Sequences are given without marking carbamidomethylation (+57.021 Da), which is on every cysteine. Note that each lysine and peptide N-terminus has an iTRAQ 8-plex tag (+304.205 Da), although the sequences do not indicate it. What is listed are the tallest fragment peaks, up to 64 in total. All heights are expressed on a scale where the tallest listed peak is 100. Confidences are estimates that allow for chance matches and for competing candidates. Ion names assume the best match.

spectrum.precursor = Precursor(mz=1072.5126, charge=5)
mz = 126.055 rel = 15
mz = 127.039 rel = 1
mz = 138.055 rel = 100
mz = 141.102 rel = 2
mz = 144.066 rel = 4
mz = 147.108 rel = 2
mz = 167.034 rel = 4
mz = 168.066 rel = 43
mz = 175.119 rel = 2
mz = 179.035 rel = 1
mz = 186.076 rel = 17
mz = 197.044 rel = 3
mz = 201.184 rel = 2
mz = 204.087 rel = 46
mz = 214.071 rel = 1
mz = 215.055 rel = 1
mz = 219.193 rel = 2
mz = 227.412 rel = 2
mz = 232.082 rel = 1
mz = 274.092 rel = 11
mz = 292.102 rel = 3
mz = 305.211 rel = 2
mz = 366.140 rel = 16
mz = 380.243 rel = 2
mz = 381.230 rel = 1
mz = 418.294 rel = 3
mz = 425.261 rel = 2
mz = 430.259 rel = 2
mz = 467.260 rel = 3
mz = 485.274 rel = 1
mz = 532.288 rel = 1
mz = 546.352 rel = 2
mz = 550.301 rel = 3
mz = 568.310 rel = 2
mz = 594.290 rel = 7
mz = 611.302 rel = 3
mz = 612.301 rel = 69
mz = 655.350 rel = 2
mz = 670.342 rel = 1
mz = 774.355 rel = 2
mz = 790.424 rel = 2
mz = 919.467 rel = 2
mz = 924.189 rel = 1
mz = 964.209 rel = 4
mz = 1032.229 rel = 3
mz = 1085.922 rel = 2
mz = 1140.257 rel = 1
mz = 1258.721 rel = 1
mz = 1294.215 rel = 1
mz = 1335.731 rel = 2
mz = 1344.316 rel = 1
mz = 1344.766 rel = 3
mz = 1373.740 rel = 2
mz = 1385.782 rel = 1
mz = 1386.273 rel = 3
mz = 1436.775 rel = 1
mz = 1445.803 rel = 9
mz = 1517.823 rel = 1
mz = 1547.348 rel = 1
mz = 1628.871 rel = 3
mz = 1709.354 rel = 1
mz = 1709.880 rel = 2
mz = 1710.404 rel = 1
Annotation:
- 138.055: HexNAc fragment oxonium
- 144.066: HexNAc fragment oxonium
- 168.066: HexNAc-2H2O oxonium
- 175.119: y1
- 186.076: HexNAc-H2O oxonium
- 204.087: HexNAc oxonium
- 305.211: cleaved tag
- 366.140: HexHexNAc oxonium
- 418.294: b1
- 425.261: y3
- 546.352: b2
- 655.350: y5
- 790.424: b4
- 919.467: b5
- 964.209: Y1^3
- 1085.922: Y3^3
- 1258.721: b8
- 1373.740: b9
- 1445.803: Y1^2
- 1547.348: Y2^2
Assignment: IQEDEILLDKNITEHIR, glycosylated (about 2670 Da of glycan, composition uncertain), taking the precursor as the M+1 isotope peak
Confidence in the match: strong, 90%

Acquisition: This one is from Capra hircus. Experimental condition: strain: Anhui white goat; material: ovary; itraq mix: prepubertal and pubertal ovaries. Cleaved with trypsin. Acquisition was done on Q Exactive HF.